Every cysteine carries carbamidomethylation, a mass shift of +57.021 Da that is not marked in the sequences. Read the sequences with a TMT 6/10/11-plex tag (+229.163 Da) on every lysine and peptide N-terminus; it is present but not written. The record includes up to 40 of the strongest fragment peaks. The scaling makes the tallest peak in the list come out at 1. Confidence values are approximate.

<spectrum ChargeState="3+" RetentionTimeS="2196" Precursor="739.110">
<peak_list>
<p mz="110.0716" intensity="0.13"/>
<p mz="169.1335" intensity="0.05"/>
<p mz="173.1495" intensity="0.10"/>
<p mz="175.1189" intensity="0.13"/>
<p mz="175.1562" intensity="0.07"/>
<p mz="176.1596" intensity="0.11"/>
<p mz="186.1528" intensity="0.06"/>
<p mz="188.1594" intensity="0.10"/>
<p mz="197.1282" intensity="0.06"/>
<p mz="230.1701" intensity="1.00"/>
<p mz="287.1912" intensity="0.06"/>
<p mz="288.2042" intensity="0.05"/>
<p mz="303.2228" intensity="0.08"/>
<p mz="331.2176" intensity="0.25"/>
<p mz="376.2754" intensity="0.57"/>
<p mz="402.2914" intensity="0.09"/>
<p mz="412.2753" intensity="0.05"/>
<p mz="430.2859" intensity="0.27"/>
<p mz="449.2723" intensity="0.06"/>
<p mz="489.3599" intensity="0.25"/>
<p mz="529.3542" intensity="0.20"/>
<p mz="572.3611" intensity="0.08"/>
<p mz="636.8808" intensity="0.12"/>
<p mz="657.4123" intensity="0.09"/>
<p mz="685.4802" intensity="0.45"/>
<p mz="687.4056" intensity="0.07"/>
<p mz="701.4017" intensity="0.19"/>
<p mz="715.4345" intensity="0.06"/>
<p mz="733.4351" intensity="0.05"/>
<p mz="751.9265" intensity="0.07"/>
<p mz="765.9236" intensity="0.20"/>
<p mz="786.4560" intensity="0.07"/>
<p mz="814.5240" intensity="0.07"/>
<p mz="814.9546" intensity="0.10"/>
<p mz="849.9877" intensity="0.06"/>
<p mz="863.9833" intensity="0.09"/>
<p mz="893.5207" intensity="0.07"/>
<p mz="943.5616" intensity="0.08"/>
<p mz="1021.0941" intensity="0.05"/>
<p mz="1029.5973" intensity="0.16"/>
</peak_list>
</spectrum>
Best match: TVVQEKEEEPVIK [firm, 99%]
Mods: only the fixed ones; Monoisotopic mass: 2214.3080 Da; Cleavages seen: 11 of 12; Protein match: Autophagy-related protein 2 homolog B (Atg2b, Q80XK6); Species: Mus musculus
What each peak is:
  169.1335 PV-CO internal
  197.1282 PV internal
  230.1701 tag ion
  303.2228 a1
  331.2176 b1
  376.2754 y1
  402.2914 a2
  412.2753 b2-H2O
  430.2859 b2
  489.3599 y2
  529.3542 b3
  572.3611 b6 2+
  636.8808 b7 2+
  657.4123 b4
  685.4802 y4
  701.4017 b8 2+
  715.4345 y8 2+
  733.4351 p-NH3 3+
  765.9236 b9 2+
  786.4560 b5
  814.5240 y5
  863.9833 b11 2+
  893.5207 y11 2+
  943.5616 y6

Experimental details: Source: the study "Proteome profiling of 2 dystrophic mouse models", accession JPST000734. This one is from Mus musculus. Sample details: strain: C57BL/6 background; material: tibialis anterior muscle; health: mixed: healthy and Duchenne muscular dystrophy models; multiplexed genotypes: wild type, mdx, mdx52 (3 mice each); fraction: IEF fraction 58. Protease for the digest: trypsin. Run on Q Exactive, fragmented with HCD.